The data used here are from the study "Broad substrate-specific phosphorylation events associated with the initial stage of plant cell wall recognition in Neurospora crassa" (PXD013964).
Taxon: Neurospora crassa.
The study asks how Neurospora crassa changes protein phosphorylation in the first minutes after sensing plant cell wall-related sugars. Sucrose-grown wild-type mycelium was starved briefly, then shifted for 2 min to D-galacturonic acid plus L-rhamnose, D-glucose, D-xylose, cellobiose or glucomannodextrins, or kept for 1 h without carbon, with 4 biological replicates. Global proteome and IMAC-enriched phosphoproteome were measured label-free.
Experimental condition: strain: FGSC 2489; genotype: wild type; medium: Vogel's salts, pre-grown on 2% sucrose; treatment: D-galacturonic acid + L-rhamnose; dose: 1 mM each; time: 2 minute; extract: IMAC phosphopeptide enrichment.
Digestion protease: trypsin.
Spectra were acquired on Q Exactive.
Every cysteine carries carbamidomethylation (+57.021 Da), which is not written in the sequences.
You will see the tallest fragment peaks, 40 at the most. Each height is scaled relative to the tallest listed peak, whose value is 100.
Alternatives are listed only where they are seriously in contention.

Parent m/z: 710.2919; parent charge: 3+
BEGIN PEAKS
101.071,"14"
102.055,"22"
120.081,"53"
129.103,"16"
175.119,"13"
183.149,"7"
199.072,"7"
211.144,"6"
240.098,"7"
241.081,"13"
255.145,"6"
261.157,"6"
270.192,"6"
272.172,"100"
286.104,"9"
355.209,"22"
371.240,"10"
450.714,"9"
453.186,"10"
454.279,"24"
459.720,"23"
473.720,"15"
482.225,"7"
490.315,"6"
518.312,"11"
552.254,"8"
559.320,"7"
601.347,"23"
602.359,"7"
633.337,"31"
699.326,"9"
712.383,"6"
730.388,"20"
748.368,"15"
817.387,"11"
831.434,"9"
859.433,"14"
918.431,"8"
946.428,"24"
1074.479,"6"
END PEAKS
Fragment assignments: 101.071 [imm(Q)], 102.055 [imm(E)], 120.081 [imm(F)], 175.119 [y1], 255.145 [y2-17], 270.192 [b2], 272.172 [y2], 355.209 [y3-98], 371.240 [b3], 453.186 [y3], 454.279 [y4-98], 473.720 [b8-98^2+], 490.315 [a4], 518.312 [b4], 552.254 [y4], 601.347 [y5-98], 633.337 [b5], 699.326 [y5], 730.388 [y6-98], 748.368 [b6], 817.387 [b7-98], 859.433 [y7-98], 946.428 [b8-98], 1074.479 [b9-98]
Top candidate: RITFDDS(+79.97)EQEEFVT(+79.97)PR (confident, 99%)
Modifications: phosphorylation on S7 and phosphorylation on T14 | Formula: C85H131N23O37P2 | Backbone bonds with an ion: 10 of 15 | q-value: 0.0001 | Protein: U3 snoRNA associated (NCU07551, Q7S2Z8) | Position in protein: 121-136 | Residues whose order the peaks leave open: R1-I2, S7-E11